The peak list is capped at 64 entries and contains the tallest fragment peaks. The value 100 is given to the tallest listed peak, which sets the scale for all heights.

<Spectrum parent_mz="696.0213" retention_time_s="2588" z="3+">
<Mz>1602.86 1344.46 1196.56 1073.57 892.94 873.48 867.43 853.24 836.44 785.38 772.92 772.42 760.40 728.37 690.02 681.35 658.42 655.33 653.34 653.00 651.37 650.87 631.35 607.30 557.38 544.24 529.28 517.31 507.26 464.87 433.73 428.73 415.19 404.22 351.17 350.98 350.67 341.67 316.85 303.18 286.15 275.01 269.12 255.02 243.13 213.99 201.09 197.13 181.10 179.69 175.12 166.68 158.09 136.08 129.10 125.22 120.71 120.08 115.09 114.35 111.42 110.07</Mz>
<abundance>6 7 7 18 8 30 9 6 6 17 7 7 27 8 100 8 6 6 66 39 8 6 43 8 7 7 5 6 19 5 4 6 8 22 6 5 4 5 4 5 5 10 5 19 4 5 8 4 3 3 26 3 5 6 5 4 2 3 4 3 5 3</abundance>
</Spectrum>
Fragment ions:
175.12	y1+
303.18	y3+
404.22	y4+
517.31	y5+
631.35	y6+
760.40	y7+
873.48	y8+
1073.57	y10+
836.44	y15++
653.00	y17+++
286.15	b2+
415.19	b3+
544.24	b4+
350.67	b5++
507.26	b8++
607.30	b10++
728.37	b12++
785.38	b13++
158.09	y1-NH3+
428.73	y8-NH3++
269.12	b2-NH3+
341.67	b5-H2O++
867.43	b7-NH3+
433.73	b7-H2O++
1196.56	b10-NH3+
655.33	b11-NH3++
690.02	precursor-H2O+++
201.09	int AE
243.13	int EI
653.34	y17+++ iso1
Suggested sequence: EREERIAEAEIENLTGAR [99%]
PTMs: none
Elemental formula: C85H144N28O33
Theoretical neutral mass: 2085.0451 Da
Mass error: -1.4 ppm
Explained intensity: 74%
From protein: Deubiquitinase OTUD6B (OTUD6B, Q8N6M0)
Residues: 114-131
Observed mass: 2085.042 Da

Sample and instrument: Species of origin: Homo sapiens. Proteins were cut into peptides with trypsin. Precursor fragmentation: HCD.